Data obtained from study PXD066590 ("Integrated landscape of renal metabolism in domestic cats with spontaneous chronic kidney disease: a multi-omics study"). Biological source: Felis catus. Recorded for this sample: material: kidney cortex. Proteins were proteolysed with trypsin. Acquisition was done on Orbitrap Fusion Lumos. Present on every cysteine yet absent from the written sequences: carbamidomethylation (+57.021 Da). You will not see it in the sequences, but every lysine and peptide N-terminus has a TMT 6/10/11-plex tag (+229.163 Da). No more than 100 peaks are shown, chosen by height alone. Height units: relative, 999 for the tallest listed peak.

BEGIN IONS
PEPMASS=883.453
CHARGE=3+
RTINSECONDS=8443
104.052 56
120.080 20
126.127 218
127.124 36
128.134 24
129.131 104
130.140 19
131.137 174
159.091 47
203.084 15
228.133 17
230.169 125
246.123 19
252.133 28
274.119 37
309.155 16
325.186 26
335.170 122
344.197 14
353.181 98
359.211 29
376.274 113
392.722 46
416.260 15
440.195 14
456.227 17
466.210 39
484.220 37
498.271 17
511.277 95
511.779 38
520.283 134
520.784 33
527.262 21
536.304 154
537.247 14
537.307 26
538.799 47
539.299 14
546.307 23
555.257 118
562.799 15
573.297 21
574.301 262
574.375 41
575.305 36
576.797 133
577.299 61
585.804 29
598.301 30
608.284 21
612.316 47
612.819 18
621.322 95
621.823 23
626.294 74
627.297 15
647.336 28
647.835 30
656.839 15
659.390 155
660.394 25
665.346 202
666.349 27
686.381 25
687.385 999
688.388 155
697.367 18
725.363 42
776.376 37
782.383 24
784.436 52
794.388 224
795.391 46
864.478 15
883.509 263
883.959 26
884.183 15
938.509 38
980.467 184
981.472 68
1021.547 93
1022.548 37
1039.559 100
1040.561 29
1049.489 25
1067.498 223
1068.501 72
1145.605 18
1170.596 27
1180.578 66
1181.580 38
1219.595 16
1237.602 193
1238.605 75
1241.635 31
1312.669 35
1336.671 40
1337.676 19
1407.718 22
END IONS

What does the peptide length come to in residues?
The peptide is 20 residues long.

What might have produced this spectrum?
  ETNIPPGTMAAVGLSWEECK, 0.99

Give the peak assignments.
104.05 imm(M); 126.13 reporter; 127.12 reporter; 128.13 reporter; 129.13 reporter; 130.14 reporter; 131.14 reporter; 159.09 imm(W); 203.08 internal-MA; 228.13 internal-NI; 230.17 intact tag; 246.12 internal-SW-28; 252.13 internal-PPG; 274.12 internal-SW; 325.19 internal-NIP; 353.18 internal-PPGT; 359.21 b1; 376.27 y1; 484.22 internal-PPGTM; 536.30 y2; 537.31 y2 isotope; 546.31 a3; 555.26 internal-PPGTMA; 574.30 b3; 575.31 b3 isotope; 647.34 y3-18; 659.39 a4; 660.39 a4 isotope; 665.35 y3; 666.35 y3 isotope; 687.39 b4; 688.39 b4 isotope; 776.38 y4-18; 784.44 b5; 794.39 y4; 795.39 y4 isotope; 938.51 b7; 980.47 y5; 981.47 y5 isotope; 1021.55 b8-18; 1022.55 b8-18 isotope; 1039.56 b8; 1040.56 b8 isotope; 1049.49 y6-18; 1067.50 y6; 1068.50 y6 isotope; 1170.60 b9; 1180.58 y7; 1181.58 y7 isotope; 1219.60 y8-18; 1237.60 y8; 1238.61 y8 isotope; 1241.64 b10; 1312.67 b11; 1336.67 y9; 1337.68 y9 isotope; 1407.72 y10

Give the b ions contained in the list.
b1, b3, b4, b5, b7, b8, b9, b10 and b11.